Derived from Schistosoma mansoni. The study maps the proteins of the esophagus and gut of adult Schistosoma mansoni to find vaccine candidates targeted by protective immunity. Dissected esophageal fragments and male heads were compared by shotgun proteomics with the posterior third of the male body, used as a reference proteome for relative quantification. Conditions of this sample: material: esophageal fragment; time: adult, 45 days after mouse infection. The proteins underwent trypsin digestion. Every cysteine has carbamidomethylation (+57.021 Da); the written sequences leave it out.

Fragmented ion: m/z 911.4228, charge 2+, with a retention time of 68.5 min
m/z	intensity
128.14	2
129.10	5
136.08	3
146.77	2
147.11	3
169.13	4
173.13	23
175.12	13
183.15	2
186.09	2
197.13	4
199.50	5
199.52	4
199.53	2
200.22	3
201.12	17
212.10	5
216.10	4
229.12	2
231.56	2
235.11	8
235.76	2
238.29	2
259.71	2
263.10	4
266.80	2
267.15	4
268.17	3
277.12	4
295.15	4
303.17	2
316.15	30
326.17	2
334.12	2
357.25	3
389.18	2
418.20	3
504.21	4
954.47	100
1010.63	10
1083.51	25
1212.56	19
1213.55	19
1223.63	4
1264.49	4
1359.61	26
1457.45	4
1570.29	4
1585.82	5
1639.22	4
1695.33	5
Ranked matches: {"SLDFFEEPNYEYLR": "99%"}
Modifications: none
Monoisotopic mass: 1820.8257 Da
Precursor mass error: +2.9 ppm
Backbone bonds with an ion: 7 of 13
Protein's organism: Schistosoma mansoni
Measured neutral mass: 1820.831 Da
Residues whose order the peaks leave open: S1-L2, P8-L13
Explained peaks: [(175.12, "y1"), (954.47, "y7"), (1083.51, "y8"), (1212.56, "y9"), (1359.61, "y10"), (201.12, "b2"), (316.15, "b3"), (173.13, "a2"), (212.10, "PN internal"), (229.12, "LD internal"), (235.11, "DF-CO internal"), (263.10, "DF internal"), (267.15, "FF-CO internal"), (277.12, "FE internal"), (295.15, "FF internal"), (504.21, "EPNY internal"), (136.08, "Y immonium")]